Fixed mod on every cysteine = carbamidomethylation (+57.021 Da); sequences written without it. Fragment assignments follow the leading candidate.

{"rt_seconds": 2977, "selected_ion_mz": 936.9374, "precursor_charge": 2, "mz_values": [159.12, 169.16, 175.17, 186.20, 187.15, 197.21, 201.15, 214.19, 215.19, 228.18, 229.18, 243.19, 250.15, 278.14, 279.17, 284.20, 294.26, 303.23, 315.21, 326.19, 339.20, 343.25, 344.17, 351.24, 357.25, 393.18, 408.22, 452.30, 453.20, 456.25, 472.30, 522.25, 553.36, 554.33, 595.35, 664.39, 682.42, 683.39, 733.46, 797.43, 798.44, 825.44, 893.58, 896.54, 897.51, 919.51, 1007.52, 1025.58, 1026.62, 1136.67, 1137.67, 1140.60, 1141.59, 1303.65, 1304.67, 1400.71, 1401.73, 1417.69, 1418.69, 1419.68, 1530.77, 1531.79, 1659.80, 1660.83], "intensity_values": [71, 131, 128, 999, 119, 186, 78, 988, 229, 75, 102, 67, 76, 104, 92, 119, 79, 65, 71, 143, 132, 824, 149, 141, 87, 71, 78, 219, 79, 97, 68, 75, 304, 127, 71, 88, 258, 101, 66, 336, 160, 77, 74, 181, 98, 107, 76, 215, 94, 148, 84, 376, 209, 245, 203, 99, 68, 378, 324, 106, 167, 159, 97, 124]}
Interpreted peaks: 294.26: y2 +FK, 351.24: y3 +G, 452.30: y4 +T, 553.36: y5 +T, 682.42: y6 +E, 797.43: y7 +D, 896.54: y8 +V, 1025.58: y9 +E, 1140.60: y10 +D, 1303.65: y11 +Y, 1417.69: y12 +N, 1530.77: y13 +I, 1659.80: y14 +E, 214.19: b2 +NV, 343.25: b3 +E, 456.25: b4 +I, 733.46: b6 +NY, 664.39: y6-H2O, 1007.52: y9-H2O, 1400.71: y12-NH3, 197.21: b2-NH3, 326.19: b3-NH3, 186.20: a2, 315.21: a3, 453.20: y4+i, 554.33: y5+i, 683.39: y6+i, 798.44: y7+i, 897.51: y8+i, 1026.62: y9+i, 1141.59: y10+i, 1304.67: y11+i, 1401.73: y12-NH3+i, 1418.69: y12+i, 1531.79: y13+i, 1660.83: y14+i
Best match: NVEINYDEVDETTGFK (confident)
Mods: none | Precursor mass error: +9.5 ppm | Taxon: Trypanosoma brucei | Precursor neutral mass: 1871.860 Da

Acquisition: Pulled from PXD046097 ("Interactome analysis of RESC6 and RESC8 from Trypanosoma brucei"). Taxonomy: Trypanosoma brucei. Recorded for this sample: strain: procyclic form 29-13; material: mitochondrial extract; extract: streptavidin pulldown of biotinylated proteins; genotype: parental (no TurboID). Cleavage enzyme: trypsin. Instrument used: Orbitrap Fusion Lumos. Fragmentation used: HCD. Fragment masses are of low resolution, good to about 0.5 m/z.